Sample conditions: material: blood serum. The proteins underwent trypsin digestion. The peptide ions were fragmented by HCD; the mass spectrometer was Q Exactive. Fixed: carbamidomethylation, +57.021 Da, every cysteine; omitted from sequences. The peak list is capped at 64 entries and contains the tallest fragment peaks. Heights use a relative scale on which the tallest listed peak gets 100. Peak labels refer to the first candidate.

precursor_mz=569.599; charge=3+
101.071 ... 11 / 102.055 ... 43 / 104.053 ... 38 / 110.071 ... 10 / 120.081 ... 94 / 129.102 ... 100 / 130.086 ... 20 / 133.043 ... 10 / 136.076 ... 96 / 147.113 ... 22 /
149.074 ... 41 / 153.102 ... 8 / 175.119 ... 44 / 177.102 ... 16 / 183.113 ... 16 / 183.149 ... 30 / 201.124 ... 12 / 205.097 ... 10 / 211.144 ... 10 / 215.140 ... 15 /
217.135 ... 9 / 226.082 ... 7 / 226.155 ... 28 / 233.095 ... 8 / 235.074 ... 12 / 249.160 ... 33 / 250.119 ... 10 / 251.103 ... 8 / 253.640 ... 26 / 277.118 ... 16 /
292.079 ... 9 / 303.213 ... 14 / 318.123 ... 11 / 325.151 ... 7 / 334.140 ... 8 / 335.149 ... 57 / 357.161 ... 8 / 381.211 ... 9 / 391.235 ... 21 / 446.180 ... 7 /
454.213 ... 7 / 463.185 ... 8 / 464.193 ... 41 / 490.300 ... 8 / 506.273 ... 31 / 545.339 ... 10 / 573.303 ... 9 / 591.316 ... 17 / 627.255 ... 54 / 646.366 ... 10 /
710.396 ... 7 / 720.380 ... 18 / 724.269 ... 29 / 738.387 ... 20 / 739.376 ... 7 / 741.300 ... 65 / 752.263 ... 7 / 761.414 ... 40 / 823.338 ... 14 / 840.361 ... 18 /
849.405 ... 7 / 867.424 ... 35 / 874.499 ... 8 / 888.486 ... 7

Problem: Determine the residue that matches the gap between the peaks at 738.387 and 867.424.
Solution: The gap amounts to 129.037; the matching residue is glutamate (E) at residue mass 129.043.

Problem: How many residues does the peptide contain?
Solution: Number of residues: 13.

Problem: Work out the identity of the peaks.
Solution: imm(E) 102.055, imm(F) 120.081, imm(C(cam)) 133.043, imm(Y) 136.076, y1 175.119, int(GF-CO) 177.102, int(GF) 205.097, int(FE) 277.118, y2-NH3 318.123, int(EGF) 334.140, y2 335.149, y3-H2O 446.180, int(EGFE) 463.185, y3 464.193, b5-H2O 573.303, b5 591.316, y4 627.255, b6-H2O 720.380, y5-NH3 724.269, b6 738.387, y5 741.300, y6-NH3 823.338, y6 840.361, b7 867.424

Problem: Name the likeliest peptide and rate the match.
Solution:
1. KYIEGFEVNYECR - very high, 99%